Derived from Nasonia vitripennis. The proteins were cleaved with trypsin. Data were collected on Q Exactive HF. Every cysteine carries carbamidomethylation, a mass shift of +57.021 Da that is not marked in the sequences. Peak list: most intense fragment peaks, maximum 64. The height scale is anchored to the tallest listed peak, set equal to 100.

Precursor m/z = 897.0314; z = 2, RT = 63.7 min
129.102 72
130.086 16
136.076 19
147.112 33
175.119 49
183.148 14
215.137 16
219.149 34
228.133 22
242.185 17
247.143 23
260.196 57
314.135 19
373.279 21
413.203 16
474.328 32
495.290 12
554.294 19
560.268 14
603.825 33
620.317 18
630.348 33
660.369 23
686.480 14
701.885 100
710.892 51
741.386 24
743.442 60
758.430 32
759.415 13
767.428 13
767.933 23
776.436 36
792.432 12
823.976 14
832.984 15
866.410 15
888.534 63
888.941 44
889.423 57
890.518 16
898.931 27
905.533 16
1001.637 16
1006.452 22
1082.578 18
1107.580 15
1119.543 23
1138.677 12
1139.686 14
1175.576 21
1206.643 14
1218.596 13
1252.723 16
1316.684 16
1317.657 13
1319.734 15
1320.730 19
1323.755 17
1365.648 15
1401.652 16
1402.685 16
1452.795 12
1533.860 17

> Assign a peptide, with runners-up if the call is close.
1. KIVEANHLSDVITILK - 99%

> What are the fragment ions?
701.885 [b(13)-H2O++] | 129.102 [y(1)-H2O] | 888.534 [y(8)] | 260.196 [y(2)] | 710.892 [b(13)++] | 776.436 [y(14)++] | 147.112 [y(1)] | 603.825 [b(11)++] | 474.328 [y(4)] | 758.430 [b(14)-H2O++] | 660.369 [b(12)++] | 767.933 [y(14)-NH3++] | 373.279 [y(3)] | 554.294 [b(10)++] | 1320.730 [b(12) isotope] | 1323.755 [y(12)] | 1533.860 [b(14)] | 242.185 [b(2)] | 905.533 [b(8)] | 215.137 [int(IT)] | 130.086 [y(1)-NH3] | 1001.637 [y(9)] | 1252.723 [y(11)] | 1107.580 [b(10)] | 1319.734 [b(12)] | 832.984 [y(15)++] | 1139.686 [y(10) isotope] | 686.480 [y(6)] | 823.976 [b(15)++] | 1206.643 [b(11)] | 767.428 [b(14)++] | 792.432 [b(7)] | 1138.677 [y(10)] | 1452.795 [y(13)]

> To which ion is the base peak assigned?
Peak at m/z 701.885, assigned b(13)-H2O++: the first 13 residues (KIVEANHLSDVIT), charge 2+ after loss of water.